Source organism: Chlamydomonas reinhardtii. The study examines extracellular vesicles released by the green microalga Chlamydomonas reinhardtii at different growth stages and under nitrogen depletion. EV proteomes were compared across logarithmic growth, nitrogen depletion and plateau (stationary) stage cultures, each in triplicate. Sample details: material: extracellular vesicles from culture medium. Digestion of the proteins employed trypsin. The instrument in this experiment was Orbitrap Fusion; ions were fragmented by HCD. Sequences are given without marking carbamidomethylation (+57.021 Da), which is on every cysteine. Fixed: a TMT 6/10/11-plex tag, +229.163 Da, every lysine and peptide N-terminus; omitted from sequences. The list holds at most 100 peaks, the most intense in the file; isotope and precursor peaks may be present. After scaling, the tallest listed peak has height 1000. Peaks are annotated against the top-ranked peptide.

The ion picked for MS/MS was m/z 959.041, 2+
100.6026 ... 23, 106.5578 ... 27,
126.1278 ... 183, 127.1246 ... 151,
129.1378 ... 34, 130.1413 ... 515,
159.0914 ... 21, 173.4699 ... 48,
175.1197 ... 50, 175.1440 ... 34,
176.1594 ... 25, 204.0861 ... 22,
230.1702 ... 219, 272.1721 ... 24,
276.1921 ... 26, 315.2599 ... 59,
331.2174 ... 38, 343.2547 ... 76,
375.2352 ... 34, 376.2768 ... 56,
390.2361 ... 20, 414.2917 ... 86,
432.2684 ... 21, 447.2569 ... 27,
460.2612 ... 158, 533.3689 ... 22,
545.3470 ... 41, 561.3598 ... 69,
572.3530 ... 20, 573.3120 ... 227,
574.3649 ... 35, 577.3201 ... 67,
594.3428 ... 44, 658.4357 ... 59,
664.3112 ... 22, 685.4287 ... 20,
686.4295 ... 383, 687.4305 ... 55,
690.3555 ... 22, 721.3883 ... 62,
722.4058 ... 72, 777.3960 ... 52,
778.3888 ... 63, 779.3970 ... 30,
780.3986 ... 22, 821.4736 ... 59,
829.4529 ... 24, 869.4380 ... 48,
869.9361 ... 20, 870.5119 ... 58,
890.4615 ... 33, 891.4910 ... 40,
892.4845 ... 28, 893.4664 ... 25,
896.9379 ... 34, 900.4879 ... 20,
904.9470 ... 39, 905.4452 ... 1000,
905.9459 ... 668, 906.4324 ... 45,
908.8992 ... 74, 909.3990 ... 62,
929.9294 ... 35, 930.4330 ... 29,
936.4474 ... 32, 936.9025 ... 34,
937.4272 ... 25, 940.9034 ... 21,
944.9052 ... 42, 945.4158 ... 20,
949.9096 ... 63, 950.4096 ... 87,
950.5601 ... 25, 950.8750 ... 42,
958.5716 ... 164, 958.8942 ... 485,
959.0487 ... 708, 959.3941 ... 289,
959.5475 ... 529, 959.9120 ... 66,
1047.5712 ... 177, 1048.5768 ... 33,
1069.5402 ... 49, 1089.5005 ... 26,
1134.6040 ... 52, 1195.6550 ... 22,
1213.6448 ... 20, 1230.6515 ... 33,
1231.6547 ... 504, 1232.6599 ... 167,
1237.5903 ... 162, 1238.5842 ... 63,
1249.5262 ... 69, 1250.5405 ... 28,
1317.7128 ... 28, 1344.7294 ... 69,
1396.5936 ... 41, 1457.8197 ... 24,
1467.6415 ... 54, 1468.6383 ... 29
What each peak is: 126.1278 = reporter ion; 127.1246 = reporter ion; 129.1378 = reporter ion; 130.1413 = reporter ion; 159.0914 = imm. W; 230.1702 = cleaved tag; 331.2174 = b1; 376.2768 = y1; 432.2684 = a2; 460.2612 = b2; 545.3470 = a3; 577.3201 = y2-NH3; 594.3428 = y2; 658.4357 = a4; 686.4295 = b4; 687.4305 = b4+i; 722.4058 = y3; 821.4736 = y4; 870.5119 = b6; 1047.5712 = y6; 1048.5768 = y6+i; 1134.6040 = y7; 1213.6448 = y8-H2O; 1231.6547 = y8; 1232.6599 = y8+i; 1344.7294 = y9; 1457.8197 = y10
Plausible peptides:
1. TELLPSPEVQW[Dioxidation]K (very likely)
PTMs: dioxidation on W11
Formula: C82[13C]8H143N17[15N]2O26
Calculated monoisotopic mass: 1916.0661 Da
Explained intensity: 33%
Cleavages seen: 10 of 11
Observed mass: 1916.067 Da